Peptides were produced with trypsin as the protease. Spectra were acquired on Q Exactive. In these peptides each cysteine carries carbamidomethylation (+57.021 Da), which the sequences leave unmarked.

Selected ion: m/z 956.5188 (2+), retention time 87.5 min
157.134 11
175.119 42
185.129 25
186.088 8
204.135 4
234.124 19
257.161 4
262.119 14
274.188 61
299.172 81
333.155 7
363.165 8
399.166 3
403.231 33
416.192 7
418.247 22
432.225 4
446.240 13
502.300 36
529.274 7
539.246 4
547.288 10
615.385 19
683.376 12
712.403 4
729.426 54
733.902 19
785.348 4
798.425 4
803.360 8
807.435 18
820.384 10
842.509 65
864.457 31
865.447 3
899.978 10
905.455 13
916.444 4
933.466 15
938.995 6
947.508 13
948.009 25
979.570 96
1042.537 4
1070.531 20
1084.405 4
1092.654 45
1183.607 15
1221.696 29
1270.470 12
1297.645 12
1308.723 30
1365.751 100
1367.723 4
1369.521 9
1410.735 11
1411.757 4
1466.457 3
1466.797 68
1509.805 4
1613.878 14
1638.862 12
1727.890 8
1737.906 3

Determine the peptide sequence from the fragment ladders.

Neutral mass 1911.023 Da (precursor m/z 956.5188, 2+).

Starting from water plus a proton (19.018), the y series reads from the C-terminus:
y1 175.119: +156.101 = R
y2 274.188: +99.069 = V
y3 403.231: +129.043 = E
y4 502.300: +99.069 = V
y5 615.385: +113.085 = L/I
y6 729.426: +114.041 = N
y7 842.509: +113.083 = L/I
y8 979.570: +137.061 = H
y9 1092.654: +113.084 = L/I
y10 1221.696: +129.042 = E
y11 1308.723: +87.027 = S
y12 1365.751: +57.028 = G
y13 1466.797: +101.046 = T
y14 1613.878: +147.081 = F
Between the last y ion and the whole peptide (MH+): 298.15 = an unresolved gap

b series, read from the N-terminus, beginning at a proton (1.007):
b2 185.129: +184.122 = a gap (could be A + L/I, in either order)
b3 299.172: +114.043 = N
b4 446.240: +147.068 = F
b5 547.288: +101.048 = T
b? 820.384: +273.096 = a gap (could be C(+57.02) + L/I, or S + W, in either order)
b? 933.466: +113.082 = L/I
b? 1070.531: +137.065 = H
b? 1183.607: +113.076 = L/I
b? 1297.645: +114.038 = N
b? 1410.735: +113.090 = L/I
b? 1509.805: +99.070 = V
b? 1638.862: +129.057 = E
Last b ion to whole peptide (MH+, less water): 255.16 = a gap (could be R + V, in either order)

Sequence with mass gaps: <gap 184.122>NFTGSELHLNLVEVR. L is written for L/I.

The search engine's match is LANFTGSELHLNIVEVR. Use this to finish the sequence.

184.122 Da is LA, whose residues add up to 184.121.
Total: 1911.021 Da calculated, 1911.023 Da from the precursor.

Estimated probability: 99%
Fragment matches:
a2	157.134
y1	175.119
b2	185.129
internal AN	186.088
internal NF-CO	234.124
y2-NH3	257.161
internal NF	262.119
y2	274.188
b3	299.172
internal ANF	333.155
internal NFT	363.165
y3	403.231
a4	418.247
b4	446.240
y4	502.300
b5-H2O	529.274
b5	547.288
y5	615.385
y12++	683.376
y6-NH3	712.403
y6	729.426
y13++	733.902
y14-H2O++	798.425
b8-NH3	803.360
y14++	807.435
b8	820.384
y7	842.509
y15++	864.457
y16++	899.978
b9-NH3	916.444
b9	933.466
p-H2O++	947.508
p-NH3++	948.009
y8	979.570
a10	1042.537
b10	1070.531
y9	1092.654
b11	1183.607
y10	1221.696
b12	1297.645
y11	1308.723
y12	1365.751
b13	1410.735
y13	1466.797
b14	1509.805
y14	1613.878
b15	1638.862
y15	1727.890
b16	1737.906